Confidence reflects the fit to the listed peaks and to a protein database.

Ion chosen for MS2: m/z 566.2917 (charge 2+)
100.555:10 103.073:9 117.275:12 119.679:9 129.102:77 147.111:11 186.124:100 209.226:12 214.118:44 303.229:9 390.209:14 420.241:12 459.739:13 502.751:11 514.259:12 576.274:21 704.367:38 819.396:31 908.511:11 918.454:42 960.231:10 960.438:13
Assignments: y4 390.209 | y6 +GE 576.274 | y7 +K 704.367 | y8 +D 819.396 | y9 +V 918.454 | y9++ 459.739 | b2 +NV 214.118 | a2 186.124
ID: NVVDKGEGASR (99%)
Formula: C45H78N16O18
Cleavages seen: 5 of 10
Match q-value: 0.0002
From protein: Tensin-1 (TNS1, Q9HBL0)
Position in protein: 86-96
Taxon: Homo sapiens
Precursor neutral mass: 1130.569 Da

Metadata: Species: Homo sapiens. Sample conditions: run type: fraction series; material: kidney cortex biopsy, pooled; fraction: gel slice 04. The sample was digested using trypsin. The data come from Q Exactive HF.